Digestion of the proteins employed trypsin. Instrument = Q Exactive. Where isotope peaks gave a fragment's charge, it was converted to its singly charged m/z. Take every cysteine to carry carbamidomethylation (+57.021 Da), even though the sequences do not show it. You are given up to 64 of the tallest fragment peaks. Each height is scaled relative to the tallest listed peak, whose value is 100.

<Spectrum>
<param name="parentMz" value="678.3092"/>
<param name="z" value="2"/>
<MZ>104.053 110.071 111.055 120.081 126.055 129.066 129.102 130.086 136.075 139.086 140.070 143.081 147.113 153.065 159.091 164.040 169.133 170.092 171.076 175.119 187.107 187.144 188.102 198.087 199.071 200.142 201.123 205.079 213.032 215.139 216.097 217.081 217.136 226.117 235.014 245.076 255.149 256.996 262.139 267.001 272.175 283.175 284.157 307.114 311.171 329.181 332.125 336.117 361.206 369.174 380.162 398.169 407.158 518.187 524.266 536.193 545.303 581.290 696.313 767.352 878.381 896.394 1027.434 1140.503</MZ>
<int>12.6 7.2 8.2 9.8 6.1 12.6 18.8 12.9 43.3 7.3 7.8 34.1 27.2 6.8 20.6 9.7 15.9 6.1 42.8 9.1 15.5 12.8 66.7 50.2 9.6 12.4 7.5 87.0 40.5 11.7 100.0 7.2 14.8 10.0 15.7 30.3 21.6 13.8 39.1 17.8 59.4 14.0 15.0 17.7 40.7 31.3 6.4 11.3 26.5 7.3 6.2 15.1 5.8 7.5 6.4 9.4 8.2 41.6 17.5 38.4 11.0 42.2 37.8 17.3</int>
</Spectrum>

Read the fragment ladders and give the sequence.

Precursor m/z = 678.3092, charge = 2+, neutral mass = 1354.604 Da.

y series | from C-terminus | start H2O + H+ (19.018):
y1 147.113: +128.095 = K
y2 262.139: +115.026 = D
y3 361.206: +99.067 = V
y4 524.266: +163.060 = Y
y5 581.290: +57.024 = G
y6 696.313: +115.023 = D
y7 767.352: +71.039 = A
y8 896.394: +129.042 = E
y9 1027.434: +131.040 = M
y10 1140.503: +113.069 = L/I
Delta mass, final y ion to intact peptide (MH+): 215.11 = a gap, perhaps K + S, or N + T, or Q + S

b ladder from the N-terminus, baseline proton = 1.007:
b2 216.097: +215.090 = a gap, perhaps N + T, or Q + S
b3 329.181: +113.084 = L/I

Putting the steps together: {215.090}LMEADGYVDK. This is not a full sequence. L is written for L/I.

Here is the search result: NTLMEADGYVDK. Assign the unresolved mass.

- NT: calculated 215.091, observed 215.090
Total: 1354.607 Da calculated, 1354.604 Da from the precursor.

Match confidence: 99%
Fragment annotation:
- b2, 216.097
- a2, 188.102
- b2-H2O, 198.087
- imm Y, 136.075
- y8, 896.394
- y5, 581.290
- b3-H2O, 311.171
- y2, 262.139
- y7, 767.352
- y9, 1027.434
- b3, 329.181
- y1, 147.113
- y3, 361.206
- y1-H2O, 129.102
- y6, 696.313
- y10, 1140.503
- y1-NH3, 130.086
- int(TL-CO), 187.144
- imm M, 104.053
- int(TL), 215.139
- int(DGY), 336.117
- y8-H2O, 878.381
- b2-NH3, 199.071
- y4, 524.266
- int(MEA), 332.125